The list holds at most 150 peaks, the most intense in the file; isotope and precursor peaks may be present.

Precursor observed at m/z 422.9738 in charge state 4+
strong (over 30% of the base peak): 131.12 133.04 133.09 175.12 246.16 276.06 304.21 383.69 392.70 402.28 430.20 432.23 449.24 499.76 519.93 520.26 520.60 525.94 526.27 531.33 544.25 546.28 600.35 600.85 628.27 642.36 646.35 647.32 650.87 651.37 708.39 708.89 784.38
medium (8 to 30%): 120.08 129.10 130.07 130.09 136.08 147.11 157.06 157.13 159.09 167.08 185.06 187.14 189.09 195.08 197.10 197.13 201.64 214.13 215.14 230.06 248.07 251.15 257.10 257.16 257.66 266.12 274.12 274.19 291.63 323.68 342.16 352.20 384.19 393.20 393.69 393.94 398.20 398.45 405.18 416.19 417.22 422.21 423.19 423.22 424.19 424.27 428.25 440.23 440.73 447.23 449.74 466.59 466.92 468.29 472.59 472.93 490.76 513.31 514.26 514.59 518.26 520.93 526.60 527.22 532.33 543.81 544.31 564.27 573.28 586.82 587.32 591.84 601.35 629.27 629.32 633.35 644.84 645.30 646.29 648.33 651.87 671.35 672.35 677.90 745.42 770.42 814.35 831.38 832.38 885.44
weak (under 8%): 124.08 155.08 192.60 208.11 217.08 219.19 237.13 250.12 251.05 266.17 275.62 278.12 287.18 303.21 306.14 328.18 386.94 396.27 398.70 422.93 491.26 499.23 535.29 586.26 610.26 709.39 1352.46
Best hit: LC[+57.0215]DTLRGQVDEVRK
Estimated probability: 99%
Mods: carbamidomethylation on C2; Calculated monoisotopic mass: 1687.8676 Da; Precursor error: -0.9 ppm; Matched intensity: 34%; Cleavages seen: 11 of 13; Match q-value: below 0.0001; Observed mass: 1687.866 Da; Order not fixed by the main ion series: R6-Q8
Interpreted peaks:
129.10  y1-H2O
130.09  y1-NH3
133.04  immonium C(cam)
147.11  y1
201.64  y3++
257.16  y4-H2O++
257.66  y4-H2O++ isotope
266.17  y4++
274.12  b2
303.21  y2
323.68  y5++
402.28  y3
472.59  y12+++
472.93  y12+++ isotope
513.31  y4-H2O
525.94  y13+++
526.27  y13+++ isotope
531.33  y4
532.33  y4 isotope
535.29  y9-NH3++
543.81  y9++
544.31  y9++ isotope
591.84  y10-NH3++
600.35  y10++
600.85  y10++ isotope
601.35  y10++ 2nd isotope
629.32  y5-NH3
642.36  y11-NH3++
646.35  y5
650.87  y11++
651.37  y11++ isotope
651.87  y11++ 2nd isotope
708.39  y12++
708.89  y12++ isotope
709.39  y12++ 2nd isotope
745.42  y6

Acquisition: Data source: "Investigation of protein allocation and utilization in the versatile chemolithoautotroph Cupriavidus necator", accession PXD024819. Organism: Cupriavidus necator H16. Enzyme: trypsin. Note that the data were acquired on Q Exactive HF with HCD fragmentation.